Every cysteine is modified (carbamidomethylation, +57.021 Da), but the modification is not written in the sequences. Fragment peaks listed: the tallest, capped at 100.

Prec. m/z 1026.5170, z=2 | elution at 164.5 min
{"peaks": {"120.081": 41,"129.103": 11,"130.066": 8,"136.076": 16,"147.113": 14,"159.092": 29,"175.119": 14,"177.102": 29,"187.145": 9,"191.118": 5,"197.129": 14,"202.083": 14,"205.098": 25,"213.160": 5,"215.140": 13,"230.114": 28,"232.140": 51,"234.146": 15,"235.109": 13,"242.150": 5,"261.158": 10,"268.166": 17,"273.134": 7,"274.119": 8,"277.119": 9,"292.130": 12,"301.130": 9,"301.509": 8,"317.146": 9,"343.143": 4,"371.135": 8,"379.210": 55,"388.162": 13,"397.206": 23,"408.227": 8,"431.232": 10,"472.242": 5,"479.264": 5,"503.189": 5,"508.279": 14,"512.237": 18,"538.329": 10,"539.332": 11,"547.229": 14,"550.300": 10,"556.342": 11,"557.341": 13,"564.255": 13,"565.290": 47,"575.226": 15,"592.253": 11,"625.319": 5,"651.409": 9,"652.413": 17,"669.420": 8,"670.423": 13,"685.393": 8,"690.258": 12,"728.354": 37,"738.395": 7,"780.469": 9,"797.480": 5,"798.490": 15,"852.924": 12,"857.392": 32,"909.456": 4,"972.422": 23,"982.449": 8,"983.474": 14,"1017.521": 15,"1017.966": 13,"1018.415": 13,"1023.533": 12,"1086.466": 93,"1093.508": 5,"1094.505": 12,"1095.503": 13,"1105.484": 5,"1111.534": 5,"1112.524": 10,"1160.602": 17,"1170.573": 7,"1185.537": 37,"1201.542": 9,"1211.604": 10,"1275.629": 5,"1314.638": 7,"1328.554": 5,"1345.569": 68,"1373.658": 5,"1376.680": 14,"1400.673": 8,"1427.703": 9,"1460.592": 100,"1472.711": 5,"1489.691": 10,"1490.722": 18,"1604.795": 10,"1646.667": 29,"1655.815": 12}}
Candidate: FSLTLNTDHGDILLDYSK, 99%
PTMs: none
Formula: C92H142N22O31
Monoisotopic mass: 2051.0211 Da
Precursor mass error: -0.8 ppm
Share of listed intensity explained: 20%
Bond coverage: 14 of 17
Precursor neutral mass: 2051.019 Da
Stretches of unproven order: F1-S2, T4-L5, G10-D11
Explained peaks: 120.081 = imm(F), 129.103 = y1-18, 136.076 = imm(Y), 147.113 = y1, 234.146 = y2, 235.109 = b2, 397.206 = y3, 431.232 = b4-18, 512.237 = y4, 625.319 = y5, 738.395 = y6, 852.924 = y15^2, 909.456 = y16^2, 1017.521 = p-18^2, 1023.533 = y9, 1160.602 = y10, 1201.542 = b11, 1275.629 = y11, 1314.638 = b12, 1376.680 = y12, 1427.703 = b13, 1472.711 = y13-18, 1490.722 = y13, 1655.815 = b15
Probable second peptide in the scan: GFSNWDCVNDEYWFGR/2 at m/z 1026.41, with 175.119 = y1, 205.098 = b2, 232.140 = y2, 292.130 = b3, 379.210 = y3, 565.290 = y4, 592.253 = b5, 728.354 = y5, 857.392 = y6, 972.422 = y7, 1086.466 = y8, 1185.537 = y9, 1345.569 = y10, 1460.592 = y11, 1646.667 = y12

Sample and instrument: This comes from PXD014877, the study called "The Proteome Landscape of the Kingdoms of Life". Experimental condition: organism: Gallus gallus; fraction: high-pH fraction 7. The protease used was trypsin. Instrument: Q Exactive; fragmentation: HCD.